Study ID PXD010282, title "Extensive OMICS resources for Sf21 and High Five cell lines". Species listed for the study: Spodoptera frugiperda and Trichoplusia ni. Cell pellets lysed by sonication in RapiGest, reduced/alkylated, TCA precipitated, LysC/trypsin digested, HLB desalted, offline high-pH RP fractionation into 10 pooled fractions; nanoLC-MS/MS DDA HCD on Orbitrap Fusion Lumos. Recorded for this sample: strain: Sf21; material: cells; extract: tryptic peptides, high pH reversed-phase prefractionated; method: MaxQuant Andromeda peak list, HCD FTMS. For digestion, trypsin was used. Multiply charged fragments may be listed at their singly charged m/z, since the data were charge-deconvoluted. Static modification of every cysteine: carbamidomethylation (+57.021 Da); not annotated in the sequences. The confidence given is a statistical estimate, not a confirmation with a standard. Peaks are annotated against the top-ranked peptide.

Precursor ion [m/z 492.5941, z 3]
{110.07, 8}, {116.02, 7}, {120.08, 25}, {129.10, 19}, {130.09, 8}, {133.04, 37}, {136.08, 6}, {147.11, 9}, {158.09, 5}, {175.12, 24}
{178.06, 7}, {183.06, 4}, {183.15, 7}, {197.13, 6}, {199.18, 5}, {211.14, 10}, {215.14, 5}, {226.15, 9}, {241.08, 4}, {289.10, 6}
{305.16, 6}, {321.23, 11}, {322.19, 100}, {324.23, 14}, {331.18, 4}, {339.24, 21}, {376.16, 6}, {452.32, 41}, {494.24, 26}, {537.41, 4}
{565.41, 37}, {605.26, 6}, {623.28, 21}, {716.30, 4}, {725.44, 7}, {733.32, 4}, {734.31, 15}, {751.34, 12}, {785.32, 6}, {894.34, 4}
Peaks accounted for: [(175.12, "y1 +R"), (322.19, "y2 +F"), (494.24, "y4 +GD"), (623.28, "y5 +E"), (751.34, "y6 +Q"), (226.15, "b2 +KP"), (339.24, "b3 +I"), (452.32, "b4 +L"), (565.41, "b5 +I"), (725.44, "b6 +C"), (158.09, "y1-17"), (305.16, "y2-17"), (605.26, "y5-18"), (733.32, "y6-18"), (734.31, "y6-17"), (894.34, "y7-17"), (321.23, "b3-18"), (537.41, "a5"), (183.15, "int PI-28"), (211.14, "int PI"), (289.10, "int CQ"), (324.23, "int PIL"), (120.08, "imm F"), (133.04, "imm C(cam)")]
First choice: KPILICQEGDFR
Estimated confidence: very high
Precursor error: +0.2 ppm | Share of listed intensity explained: 81% | Bond coverage: 9 of 11 | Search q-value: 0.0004 | From protein: Phospholipase ABHD3 (LOC118278286, A0A2H1WGG5) | Location: 36-47 | Organism: Spodoptera frugiperda